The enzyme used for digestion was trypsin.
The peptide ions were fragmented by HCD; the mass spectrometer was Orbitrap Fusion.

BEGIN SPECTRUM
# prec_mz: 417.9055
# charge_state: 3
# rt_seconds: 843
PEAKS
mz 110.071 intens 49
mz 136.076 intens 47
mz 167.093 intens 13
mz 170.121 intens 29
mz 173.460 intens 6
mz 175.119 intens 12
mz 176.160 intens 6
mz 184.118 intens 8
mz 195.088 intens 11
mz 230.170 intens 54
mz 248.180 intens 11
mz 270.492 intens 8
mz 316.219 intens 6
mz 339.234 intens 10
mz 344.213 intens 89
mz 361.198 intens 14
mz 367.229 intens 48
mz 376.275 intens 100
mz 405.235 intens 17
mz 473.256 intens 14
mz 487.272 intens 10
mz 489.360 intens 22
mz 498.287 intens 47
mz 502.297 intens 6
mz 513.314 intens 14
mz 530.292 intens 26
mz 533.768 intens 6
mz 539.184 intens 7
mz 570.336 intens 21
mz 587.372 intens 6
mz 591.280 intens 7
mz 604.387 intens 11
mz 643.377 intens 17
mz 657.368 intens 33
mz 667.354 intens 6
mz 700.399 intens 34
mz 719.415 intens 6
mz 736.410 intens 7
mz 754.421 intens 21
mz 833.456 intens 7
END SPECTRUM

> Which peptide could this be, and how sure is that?
(+229.16)-NPGPSGPQLR
Assignment confidence: 0.99
Next best: none

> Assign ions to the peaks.
y1	175.119
cleaved tag	230.170
a1	316.219
b1	344.213
b3	498.287
y4	513.314
y5	570.336
y6	657.368
y7-18	736.410
y7	754.421
Further peaks fit a co-eluting peptide: (+229.16)-HYLGHNDDIK(+229.16) [z=4] - y1 376.275, y2 489.360, b2 530.292, y3 604.387, b3 643.377, b4 700.399, y4 719.415, y5 833.456